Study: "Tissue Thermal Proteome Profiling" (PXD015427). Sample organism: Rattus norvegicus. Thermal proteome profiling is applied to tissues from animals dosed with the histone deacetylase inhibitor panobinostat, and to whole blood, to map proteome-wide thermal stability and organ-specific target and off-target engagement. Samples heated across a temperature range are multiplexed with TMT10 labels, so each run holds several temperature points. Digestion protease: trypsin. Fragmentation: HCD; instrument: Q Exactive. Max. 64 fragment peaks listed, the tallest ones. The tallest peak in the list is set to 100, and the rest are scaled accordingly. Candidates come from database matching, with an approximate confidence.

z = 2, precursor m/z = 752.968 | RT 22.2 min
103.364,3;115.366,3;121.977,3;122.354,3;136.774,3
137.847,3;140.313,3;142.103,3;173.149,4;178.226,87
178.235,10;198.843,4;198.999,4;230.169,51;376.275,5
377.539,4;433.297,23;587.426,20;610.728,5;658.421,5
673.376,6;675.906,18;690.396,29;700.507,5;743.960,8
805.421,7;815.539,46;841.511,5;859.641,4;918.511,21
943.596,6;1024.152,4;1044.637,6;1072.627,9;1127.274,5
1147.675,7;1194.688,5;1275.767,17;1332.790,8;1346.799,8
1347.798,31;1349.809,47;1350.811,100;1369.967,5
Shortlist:
  [+229.1629]-K[+229.1629]IDQEGK[+229.1629] [99%]
Modified residues: a TMT 6/10/11-plex tag on the N-terminus, a TMT 6/10/11-plex tag on K1 and a TMT 6/10/11-plex tag on K7
Explained intensity: 37%
Backbone bonds with an ion: 6 of 6
Source protein: Complex I assembly factor ACAD9, mitochondrial (Acad9, B1WC61)
Residues: 90-96
Order taken from the database: none
Interpreted peaks:
230.169: tag ion
815.539: b3
690.396: y4
433.297: y2
918.511: y6
587.426: b1
1072.627: b5
743.960: prec-H2O(2+)
805.421: y5
943.596: b4
1044.637: a5
673.376: y4-NH3
700.507: b2
376.275: y1